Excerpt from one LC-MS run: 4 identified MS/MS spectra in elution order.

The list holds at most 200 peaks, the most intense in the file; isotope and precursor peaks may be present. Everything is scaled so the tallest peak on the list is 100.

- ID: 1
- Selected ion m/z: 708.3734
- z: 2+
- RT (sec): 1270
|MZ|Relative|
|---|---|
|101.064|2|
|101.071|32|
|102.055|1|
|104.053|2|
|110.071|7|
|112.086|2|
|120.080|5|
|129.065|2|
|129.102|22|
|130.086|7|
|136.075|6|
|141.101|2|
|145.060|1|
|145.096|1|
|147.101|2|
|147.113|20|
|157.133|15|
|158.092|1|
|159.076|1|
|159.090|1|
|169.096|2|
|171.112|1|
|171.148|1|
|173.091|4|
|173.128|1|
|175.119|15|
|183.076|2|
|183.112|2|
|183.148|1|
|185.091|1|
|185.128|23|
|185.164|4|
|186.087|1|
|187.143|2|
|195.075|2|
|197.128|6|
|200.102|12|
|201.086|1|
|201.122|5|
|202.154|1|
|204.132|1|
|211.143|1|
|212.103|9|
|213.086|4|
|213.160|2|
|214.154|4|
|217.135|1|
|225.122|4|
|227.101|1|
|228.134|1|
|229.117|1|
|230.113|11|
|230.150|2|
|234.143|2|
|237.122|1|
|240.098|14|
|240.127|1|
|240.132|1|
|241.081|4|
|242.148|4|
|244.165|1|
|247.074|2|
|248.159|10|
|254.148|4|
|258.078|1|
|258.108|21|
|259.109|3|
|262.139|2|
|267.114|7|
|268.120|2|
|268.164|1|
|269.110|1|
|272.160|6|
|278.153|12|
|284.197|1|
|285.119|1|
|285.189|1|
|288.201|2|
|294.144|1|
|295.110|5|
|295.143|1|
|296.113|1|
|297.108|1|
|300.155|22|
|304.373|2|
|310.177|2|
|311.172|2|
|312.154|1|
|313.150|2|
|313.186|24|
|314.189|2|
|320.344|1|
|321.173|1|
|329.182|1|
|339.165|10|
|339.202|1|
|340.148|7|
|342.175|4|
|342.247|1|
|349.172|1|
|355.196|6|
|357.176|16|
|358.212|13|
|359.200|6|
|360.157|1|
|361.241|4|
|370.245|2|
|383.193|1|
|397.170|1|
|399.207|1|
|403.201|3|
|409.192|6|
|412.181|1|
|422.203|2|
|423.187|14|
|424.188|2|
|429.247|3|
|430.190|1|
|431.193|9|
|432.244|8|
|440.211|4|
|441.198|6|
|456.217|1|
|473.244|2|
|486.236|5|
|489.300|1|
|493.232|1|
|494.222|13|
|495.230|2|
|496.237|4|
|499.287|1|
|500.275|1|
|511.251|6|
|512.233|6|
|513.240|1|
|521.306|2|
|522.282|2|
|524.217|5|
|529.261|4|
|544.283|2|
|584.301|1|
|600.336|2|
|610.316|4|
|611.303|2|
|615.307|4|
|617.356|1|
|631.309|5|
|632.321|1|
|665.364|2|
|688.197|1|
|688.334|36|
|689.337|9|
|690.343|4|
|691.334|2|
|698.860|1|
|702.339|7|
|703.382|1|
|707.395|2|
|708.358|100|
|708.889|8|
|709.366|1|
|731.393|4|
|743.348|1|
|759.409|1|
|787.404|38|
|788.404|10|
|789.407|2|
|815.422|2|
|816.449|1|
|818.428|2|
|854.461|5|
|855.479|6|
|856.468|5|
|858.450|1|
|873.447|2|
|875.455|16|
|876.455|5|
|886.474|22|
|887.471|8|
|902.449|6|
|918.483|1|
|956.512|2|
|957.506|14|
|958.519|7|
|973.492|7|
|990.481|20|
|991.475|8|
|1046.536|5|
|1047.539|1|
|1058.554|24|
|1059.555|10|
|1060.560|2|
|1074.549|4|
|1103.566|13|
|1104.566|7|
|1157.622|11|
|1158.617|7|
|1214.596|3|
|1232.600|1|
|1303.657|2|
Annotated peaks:
175.12  y1
359.20  y3
473.24  y4
544.28  y5
631.31  y6
688.33  y7
787.40  y8
886.47  y9
957.51  y10
1058.55  y11
1157.62  y12
258.11  b2
357.18  b3
529.26  b5
158.09  y1-NH3
342.18  y3-NH3
456.22  y4-NH3
240.10  b2-H2O
241.08  b2-NH3
339.17  b3-H2O
340.15  b3-NH3
440.21  b4-H2O
441.20  b4-NH3
511.25  b5-H2O
512.23  b5-NH3
610.32  b6-H2O
611.30  b6-NH3
101.07  a1
230.11  a2
329.18  a3
698.86  parent-H2O++
145.06  int GS
145.10  int TA-CO
159.08  int SA
171.11  int AV
173.09  int TA
173.13  int VT-CO
183.11  int VT-H2O
185.09  int PS
186.09  int AN
201.12  int VT
212.10  int NP
229.12  int EV
254.15  int VTA-H2O
272.16  int VTA
102.06  immonium E
112.09  immonium R-NH3
259.11  b2 isotope
513.24  b5-NH3 isotope
689.34  y7 isotope
690.34  y7 2nd isotope
788.40  y8 isotope
789.41  y8 2nd isotope
887.47  y9 isotope
1059.56  y11 isotope
1060.56  y11 2nd isotope
1158.62  y12 isotope
Best candidate: QEVTAVVGSANPSR as its M+1 isotope
Posterior probability: 99%
Bond coverage: 11 of 13

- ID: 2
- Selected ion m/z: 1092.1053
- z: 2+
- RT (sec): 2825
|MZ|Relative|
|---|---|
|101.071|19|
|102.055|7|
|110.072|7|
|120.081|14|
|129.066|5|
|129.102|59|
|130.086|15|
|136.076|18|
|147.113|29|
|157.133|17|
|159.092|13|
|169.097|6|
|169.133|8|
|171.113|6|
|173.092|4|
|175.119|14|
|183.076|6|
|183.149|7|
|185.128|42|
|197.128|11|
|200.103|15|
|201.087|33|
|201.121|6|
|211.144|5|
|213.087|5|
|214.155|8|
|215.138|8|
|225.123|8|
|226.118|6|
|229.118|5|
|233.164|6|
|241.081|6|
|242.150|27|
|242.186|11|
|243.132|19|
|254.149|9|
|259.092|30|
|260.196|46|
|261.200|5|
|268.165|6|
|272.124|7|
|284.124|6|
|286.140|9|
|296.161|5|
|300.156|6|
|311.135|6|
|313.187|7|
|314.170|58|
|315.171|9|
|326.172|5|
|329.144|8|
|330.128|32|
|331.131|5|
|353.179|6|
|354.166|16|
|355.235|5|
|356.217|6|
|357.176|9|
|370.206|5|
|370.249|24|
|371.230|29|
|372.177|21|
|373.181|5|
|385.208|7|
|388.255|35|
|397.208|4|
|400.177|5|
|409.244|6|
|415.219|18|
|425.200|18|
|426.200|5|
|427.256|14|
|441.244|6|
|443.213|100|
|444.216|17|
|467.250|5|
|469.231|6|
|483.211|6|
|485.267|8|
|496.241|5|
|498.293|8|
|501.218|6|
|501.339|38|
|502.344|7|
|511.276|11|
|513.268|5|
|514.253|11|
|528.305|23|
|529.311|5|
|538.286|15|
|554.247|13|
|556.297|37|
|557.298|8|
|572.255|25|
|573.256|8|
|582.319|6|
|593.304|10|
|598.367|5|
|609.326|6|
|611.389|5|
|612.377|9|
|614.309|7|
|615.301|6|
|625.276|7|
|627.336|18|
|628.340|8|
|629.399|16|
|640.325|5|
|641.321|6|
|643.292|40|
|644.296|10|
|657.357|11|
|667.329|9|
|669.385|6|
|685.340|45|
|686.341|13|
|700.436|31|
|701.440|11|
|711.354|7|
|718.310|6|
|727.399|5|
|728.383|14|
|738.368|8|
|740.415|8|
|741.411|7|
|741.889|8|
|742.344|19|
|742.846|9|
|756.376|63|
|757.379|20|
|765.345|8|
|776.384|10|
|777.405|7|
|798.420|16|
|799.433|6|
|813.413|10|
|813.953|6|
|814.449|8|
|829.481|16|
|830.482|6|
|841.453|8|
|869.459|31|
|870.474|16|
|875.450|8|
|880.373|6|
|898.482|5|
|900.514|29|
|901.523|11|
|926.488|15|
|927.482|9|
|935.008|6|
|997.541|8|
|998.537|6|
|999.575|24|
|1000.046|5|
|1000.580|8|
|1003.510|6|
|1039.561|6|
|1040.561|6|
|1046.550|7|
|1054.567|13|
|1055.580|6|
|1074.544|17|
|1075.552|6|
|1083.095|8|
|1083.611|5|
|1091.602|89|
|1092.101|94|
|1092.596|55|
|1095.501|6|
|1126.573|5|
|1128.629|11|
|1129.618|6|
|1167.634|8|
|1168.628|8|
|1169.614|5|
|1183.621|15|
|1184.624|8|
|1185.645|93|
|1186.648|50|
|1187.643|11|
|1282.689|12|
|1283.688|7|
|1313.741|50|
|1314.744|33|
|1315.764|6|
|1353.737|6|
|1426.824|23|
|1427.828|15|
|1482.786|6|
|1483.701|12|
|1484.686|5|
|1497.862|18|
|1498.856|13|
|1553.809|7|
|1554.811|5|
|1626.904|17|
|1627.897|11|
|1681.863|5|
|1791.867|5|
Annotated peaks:
147.11  y1
260.20  y2
388.26  y3
501.34  y4
629.40  y5
700.44  y6
829.48  y7
900.51  y8
999.58  y9
1128.63  y10
1185.65  y11
1313.74  y12
1426.82  y13
1497.86  y14
1626.90  y15
813.95  y15++
185.13  b2
314.17  b3
443.21  b4
556.30  b5
685.34  b6
756.38  b7
869.46  b8
1183.62  b11
1282.69  b12
741.89  b14++
1553.81  b15
777.41  b15++
1681.86  b16
129.10  y1-H2O
130.09  y1-NH3
242.19  y2-H2O
371.23  y3-NH3
612.38  y5-NH3
1167.63  y11-H2O
296.16  b3-H2O
425.20  b4-H2O
538.29  b5-H2O
667.33  b6-H2O
738.37  b7-H2O
157.13  a2
415.22  a4
528.31  a5
728.38  a7
1083.10  parent-NH3++
1091.60  parent++
171.11  int VA
173.09  int AE-CO
183.08  int AE-H2O
200.10  int AQ
201.09  int AE
214.16  int QL-CO
215.14  int EI-CO
225.12  int EI-H2O
229.12  int EV
241.08  int EE-H2O
242.15  int QL
243.13  int EI
259.09  int EE
272.12  int AEA
286.14  int GEV
300.16  int EVA
311.14  int EAQ-H2O
313.19  int AQL
329.14  int EAQ
330.13  int AEE
354.17  int EEI-H2O
355.24  int LQL
357.18  int GEVA
370.21  int QLQ
372.18  int EEI
427.26  int IEAL
441.24  int AQLQ
501.22  int EEIE
101.07  immonium Q
102.06  immonium E
261.20  y2 isotope
315.17  b3 isotope
331.13  int AEE isotope
373.18  int EEI isotope
426.20  b4-H2O isotope
444.22  b4 isotope
502.34  y4 isotope
529.31  a5 isotope
557.30  b5 isotope
686.34  b6 isotope
701.44  y6 isotope
757.38  b7 isotope
814.45  y15++ isotope
830.48  y7 isotope
901.52  y8 isotope
1000.58  y9 isotope
1092.10  parent++ isotope
1092.60  parent++ 2nd isotope
1168.63  y11-H2O isotope
1184.62  b11 isotope
1186.65  y11 isotope
1187.64  y11 2nd isotope
1283.69  b12 isotope
1314.74  y12 isotope
1427.83  y13 isotope
1498.86  y14 isotope
1554.81  b15 isotope
1627.90  y15 isotope
Best candidate: LAEEIEALKGEVAEAQLQLK as its M+1 isotope
Posterior probability: 99%
Bond coverage: 18 of 19

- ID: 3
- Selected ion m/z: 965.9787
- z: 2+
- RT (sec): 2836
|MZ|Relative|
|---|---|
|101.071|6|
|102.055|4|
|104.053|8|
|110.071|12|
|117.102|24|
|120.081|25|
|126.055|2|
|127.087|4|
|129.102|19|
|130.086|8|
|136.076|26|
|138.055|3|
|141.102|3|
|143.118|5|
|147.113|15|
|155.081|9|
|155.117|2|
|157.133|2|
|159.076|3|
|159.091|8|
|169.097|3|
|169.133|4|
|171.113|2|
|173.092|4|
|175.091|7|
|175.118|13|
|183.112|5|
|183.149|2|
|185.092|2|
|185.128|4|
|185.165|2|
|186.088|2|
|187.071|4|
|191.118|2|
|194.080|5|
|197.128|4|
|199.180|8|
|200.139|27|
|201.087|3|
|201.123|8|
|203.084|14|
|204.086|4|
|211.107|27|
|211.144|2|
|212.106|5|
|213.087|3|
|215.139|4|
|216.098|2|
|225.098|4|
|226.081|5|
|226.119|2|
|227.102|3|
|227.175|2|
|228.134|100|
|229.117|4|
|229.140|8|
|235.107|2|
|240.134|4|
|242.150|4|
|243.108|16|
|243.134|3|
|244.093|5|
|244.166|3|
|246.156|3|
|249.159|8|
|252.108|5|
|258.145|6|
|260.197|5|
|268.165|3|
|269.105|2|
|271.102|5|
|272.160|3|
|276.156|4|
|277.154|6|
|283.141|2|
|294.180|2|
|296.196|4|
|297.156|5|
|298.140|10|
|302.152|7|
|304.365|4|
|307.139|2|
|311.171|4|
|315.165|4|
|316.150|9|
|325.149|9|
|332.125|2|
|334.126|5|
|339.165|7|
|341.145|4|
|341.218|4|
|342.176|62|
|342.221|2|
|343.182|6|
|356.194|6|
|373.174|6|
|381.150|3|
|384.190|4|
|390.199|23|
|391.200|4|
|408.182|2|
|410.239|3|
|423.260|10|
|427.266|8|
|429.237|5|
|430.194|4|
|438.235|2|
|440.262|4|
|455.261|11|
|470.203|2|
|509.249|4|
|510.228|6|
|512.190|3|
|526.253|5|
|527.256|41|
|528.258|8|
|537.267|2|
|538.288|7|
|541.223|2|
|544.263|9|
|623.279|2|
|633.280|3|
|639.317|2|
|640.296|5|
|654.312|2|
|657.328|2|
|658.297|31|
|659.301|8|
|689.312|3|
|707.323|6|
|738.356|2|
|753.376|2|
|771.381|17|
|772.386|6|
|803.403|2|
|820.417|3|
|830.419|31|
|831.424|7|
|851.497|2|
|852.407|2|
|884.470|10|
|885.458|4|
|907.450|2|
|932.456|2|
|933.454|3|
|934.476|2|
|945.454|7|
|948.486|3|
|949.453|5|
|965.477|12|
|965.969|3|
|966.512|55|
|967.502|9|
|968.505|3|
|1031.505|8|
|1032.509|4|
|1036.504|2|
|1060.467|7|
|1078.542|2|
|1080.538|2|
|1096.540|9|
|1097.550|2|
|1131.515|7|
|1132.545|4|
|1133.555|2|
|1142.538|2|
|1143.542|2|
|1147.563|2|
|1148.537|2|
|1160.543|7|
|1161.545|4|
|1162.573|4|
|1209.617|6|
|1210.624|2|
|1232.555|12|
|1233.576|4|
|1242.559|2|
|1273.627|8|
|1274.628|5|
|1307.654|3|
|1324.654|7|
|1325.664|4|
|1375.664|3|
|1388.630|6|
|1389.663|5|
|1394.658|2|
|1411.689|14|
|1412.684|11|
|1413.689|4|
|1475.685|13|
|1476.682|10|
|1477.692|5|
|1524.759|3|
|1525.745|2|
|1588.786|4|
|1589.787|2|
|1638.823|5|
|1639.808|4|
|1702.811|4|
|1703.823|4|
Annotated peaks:
147.11  y1
276.16  y2
390.20  y3
527.26  y4
658.30  y5
771.38  y6
884.47  y7
1031.51  y8
1160.54  y9
1273.63  y10
1475.69  y12
1702.81  y14
228.13  b2
342.18  b3
455.26  b4
129.10  y1-H2O
130.09  y1-NH3
258.15  y2-H2O
373.17  y3-NH3
509.25  y4-H2O
510.23  y4-NH3
967.50  y8-CH4SO
1096.54  y9-CH4SO
1324.65  y11-CH4SO
1411.69  y12-CH4SO
1638.82  y14-CH4SO
211.11  b2-NH3
325.15  b3-NH3
438.24  b4-NH3
640.30  b6-NH3
753.38  b7-NH3
1142.54  b10-NH3
200.14  a2
427.27  a4
965.48  parent++
183.11  int LS-H2O
199.18  int LL-CO
201.12  int LS
215.14  int LE-CO
216.10  int NE-CO
226.08  int NE-H2O
227.18  int LL
229.12  int DL
243.11  int QN
243.13  int LE
244.09  int NE
252.11  int HN
269.11  int MH
297.16  int NLS-H2O
298.14  int LSD-H2O
315.17  int NLS
316.15  int LSD
356.19  int QNL
381.15  int HNE
429.24  int LSDL
430.19  int NLSD
512.19  int MHNE
101.07  immonium Q
102.06  immonium E
104.05  immonium M
110.07  immonium H
229.14  b2 isotope
343.18  b3 isotope
391.20  y3 isotope
528.26  y4 isotope
659.30  y5 isotope
772.39  y6 isotope
968.51  y8-CH4SO isotope
1032.51  y8 isotope
1097.55  y9-CH4SO isotope
1143.54  b10-NH3 isotope
1161.55  y9 isotope
1274.63  y10 isotope
1325.66  y11-CH4SO isotope
1412.68  y12-CH4SO isotope
1413.69  y12-CH4SO 2nd isotope
1476.68  y12 isotope
1477.69  y12 2nd isotope
1703.82  y14 isotope
Best candidate: VQNLSDLEM(+15.99)LLMHNEK as its M+1 isotope
Posterior probability: 99%
Bond coverage: 13 of 15

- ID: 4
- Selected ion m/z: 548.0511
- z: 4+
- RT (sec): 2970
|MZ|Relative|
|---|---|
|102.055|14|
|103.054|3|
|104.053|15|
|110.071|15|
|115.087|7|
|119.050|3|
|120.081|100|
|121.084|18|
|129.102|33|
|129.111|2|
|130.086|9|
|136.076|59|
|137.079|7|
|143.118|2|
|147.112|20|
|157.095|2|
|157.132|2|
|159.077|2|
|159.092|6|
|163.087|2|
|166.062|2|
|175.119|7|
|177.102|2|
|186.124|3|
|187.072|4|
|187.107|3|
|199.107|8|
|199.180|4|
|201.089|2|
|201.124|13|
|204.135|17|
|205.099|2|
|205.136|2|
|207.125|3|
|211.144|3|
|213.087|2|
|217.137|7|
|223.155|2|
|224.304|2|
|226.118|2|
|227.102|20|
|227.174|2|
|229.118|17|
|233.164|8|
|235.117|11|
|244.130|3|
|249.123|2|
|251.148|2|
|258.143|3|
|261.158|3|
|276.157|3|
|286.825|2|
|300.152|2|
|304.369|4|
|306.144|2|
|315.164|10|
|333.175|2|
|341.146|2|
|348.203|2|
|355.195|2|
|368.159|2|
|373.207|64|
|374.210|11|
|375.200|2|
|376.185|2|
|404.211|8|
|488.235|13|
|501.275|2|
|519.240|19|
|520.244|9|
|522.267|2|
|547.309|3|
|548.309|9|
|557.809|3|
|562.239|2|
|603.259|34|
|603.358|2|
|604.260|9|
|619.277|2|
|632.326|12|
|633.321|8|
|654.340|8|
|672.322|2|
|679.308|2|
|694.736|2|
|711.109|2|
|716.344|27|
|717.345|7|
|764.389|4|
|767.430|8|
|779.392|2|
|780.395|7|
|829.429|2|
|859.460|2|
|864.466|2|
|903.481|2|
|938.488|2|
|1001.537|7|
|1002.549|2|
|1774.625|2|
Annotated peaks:
147.11  y1
276.16  y2
373.21  y3
187.11  y3++
488.24  y4
603.26  y5
716.34  y6
829.43  y7
244.13  b2
315.16  b3
654.34  b6
767.43  b7
864.47  b8
1001.54  b9
501.28  b9++
557.81  b10++
129.10  y1-H2O
130.09  y1-NH3
258.14  y2-H2O
355.20  y3-H2O
226.12  b2-H2O
227.10  b2-NH3
348.20  int LPH
102.06  immonium E
104.05  immonium M
110.07  immonium H
374.21  y3 isotope
604.26  y5 isotope
717.35  y6 isotope
1002.55  b9 isotope
Best candidate: KDAPLELPHIIMIIDDPEK as its M+2 isotope
Posterior probability: 99%
Bond coverage: 14 of 18

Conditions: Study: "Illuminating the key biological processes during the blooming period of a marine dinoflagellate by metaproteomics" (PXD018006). Biological source: Prorocentrum donghaiense. The sample: material: cells (field phytoplankton); setting: coastal sea, dinoflagellate bloom area; extract: tryptic peptides, high-pH reversed-phase fraction. The sample was digested using trypsin. Fragmentation: HCD; instrument: Q Exactive HF.